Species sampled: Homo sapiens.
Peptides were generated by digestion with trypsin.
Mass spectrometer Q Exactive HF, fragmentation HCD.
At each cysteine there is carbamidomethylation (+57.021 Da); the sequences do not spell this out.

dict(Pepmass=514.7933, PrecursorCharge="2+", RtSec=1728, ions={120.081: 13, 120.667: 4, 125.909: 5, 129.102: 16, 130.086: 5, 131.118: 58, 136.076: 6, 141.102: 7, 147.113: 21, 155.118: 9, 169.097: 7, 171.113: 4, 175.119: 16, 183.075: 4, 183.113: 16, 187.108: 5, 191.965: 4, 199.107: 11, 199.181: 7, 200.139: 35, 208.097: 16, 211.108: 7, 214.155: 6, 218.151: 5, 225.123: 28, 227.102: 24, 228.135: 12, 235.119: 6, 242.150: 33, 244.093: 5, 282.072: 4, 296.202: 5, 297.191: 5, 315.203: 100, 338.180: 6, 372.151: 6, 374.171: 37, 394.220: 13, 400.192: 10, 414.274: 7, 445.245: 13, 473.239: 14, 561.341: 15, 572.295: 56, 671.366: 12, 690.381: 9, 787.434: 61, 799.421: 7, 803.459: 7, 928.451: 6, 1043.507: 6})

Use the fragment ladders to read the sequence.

At charge 2+, a precursor m/z of 514.7933 gives a neutral mass of 1027.572 Da.

y-ion ladder, read starting at the C-terminus, from H2O plus a proton (19.018):
y1 147.113: +128.095 = K
y2 218.151: +71.038 = A
y3 315.203: +97.052 = P
y4 414.274: +99.071 = V
y5 561.341: +147.067 = F
y6 690.381: +129.040 = E
y7 787.434: +97.053 = P
Between the last y ion and the whole peptide (MH+): 241.15 = a gap (could be L/I + Q, in either order)

That gives <gap 241.15>PEFVPAK; these steps do not settle the rest.

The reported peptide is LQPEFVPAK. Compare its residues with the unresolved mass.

Gap 241.15 -> LQ (241.143)
Peptide mass: 1027.570 Da (calculated).

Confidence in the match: confident
Annotated peaks: 120.081 is F immonium, 129.102 is y1-H2O, 130.086 is y1-NH3, 147.113 is y1, 200.139 is y2-H2O, 214.155 is a2, 218.151 is y2, 225.123 is b2-NH3, 242.150 is b2, 297.191 is y3-H2O, 315.203 is y3, 374.171 is PEF internal, 394.220 is y7 2+, 414.274 is y4, 473.239 is PEFV internal, 561.341 is y5, 690.381 is y6, 787.434 is y7